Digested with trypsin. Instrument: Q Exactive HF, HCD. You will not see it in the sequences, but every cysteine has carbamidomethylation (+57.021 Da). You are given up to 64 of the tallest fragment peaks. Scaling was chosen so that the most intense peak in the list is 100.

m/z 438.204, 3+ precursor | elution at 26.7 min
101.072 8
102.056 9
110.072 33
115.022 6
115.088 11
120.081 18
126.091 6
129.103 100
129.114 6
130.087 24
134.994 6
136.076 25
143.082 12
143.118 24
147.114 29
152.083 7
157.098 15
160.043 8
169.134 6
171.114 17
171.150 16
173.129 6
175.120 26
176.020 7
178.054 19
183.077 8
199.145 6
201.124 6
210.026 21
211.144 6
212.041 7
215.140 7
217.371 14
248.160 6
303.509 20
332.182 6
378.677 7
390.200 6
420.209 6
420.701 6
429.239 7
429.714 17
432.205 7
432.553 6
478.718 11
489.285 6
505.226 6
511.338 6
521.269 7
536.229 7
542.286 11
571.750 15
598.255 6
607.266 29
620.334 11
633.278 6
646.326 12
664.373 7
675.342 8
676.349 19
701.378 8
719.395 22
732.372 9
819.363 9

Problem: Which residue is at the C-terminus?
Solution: Lysine (K).

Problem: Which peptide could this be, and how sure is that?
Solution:
- VAADHWQDNEK | near certain, 99%

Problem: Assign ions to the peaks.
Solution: 101.07 = immonium Q; 102.06 = immonium E; 110.07 = immonium H; 129.10 = y1-H2O; 130.09 = y1-NH3; 143.12 = a2; 147.11 = y1; 171.11 = b2; 390.20 = y3; 432.21 = precursor-H2O^3+; 478.72 = y7^2+; 505.23 = y4; 536.23 = y8^2+; 571.75 = y9^2+; 598.26 = y10-H2O^2+; 607.27 = y10^2+; 633.28 = y5; 819.36 = y6